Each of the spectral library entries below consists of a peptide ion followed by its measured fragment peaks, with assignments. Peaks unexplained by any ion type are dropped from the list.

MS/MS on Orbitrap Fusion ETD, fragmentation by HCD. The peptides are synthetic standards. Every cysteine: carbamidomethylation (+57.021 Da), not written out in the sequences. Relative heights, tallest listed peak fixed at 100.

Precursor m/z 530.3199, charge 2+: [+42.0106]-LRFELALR
120.080 13 imm. F
128.107 8 a1
156.102 17 b1
158.092 11 y1-NH3
175.119 100 y1
271.178 11 y2-NH3
359.242 11 y3
444.259 9 y7-NH3^2
472.323 42 y4
521.314 80 parent-H2O^2
588.318 15 b4
601.362 14 y5
701.394 13 b5
748.435 62 y6
772.434 56 b6
857.525 14 a7
885.523 60 b7
886.514 30 y7-H2O
Probability correct: 0.85

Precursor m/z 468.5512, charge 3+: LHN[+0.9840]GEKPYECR
110.071 25 imm. H
136.075 5 imm. Y
223.155 9 a2
251.151 41 b2
253.092 6 int(HN[+0.9840])
335.151 8 y2
362.657 42 y5^2
430.856 100 y10^3
439.160 6 int(HN[+0.9840]GE)
462.552 10 parent-H2O^3
464.192 19 y3
519.735 29 y8^2
552.239 6 b5
568.743 8 y9-NH3^2
577.251 73 y9^2
627.253 34 y4
645.781 20 y10^2
724.305 79 y5
Probability correct: 0.99

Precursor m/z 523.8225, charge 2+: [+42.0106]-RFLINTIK
120.081 11 imm. F
129.102 33 y1-H2O
130.087 32 y1-NH3
147.113 65 y1
199.120 8 b1
260.197 23 y2
286.682 5 b4^2
343.704 10 b5^2
361.245 7 y3
385.222 17 b6-H2O^2
394.226 23 b6^2
459.273 17 b3
475.290 6 y4
514.817 35 parent-H2O^2
572.356 30 b4
588.368 6 y5
686.399 55 b5
759.451 19 a6
769.435 24 b6-H2O
787.446 100 b6
848.528 7 y7
872.533 33 a7
900.532 47 b7
Probability correct: 0.85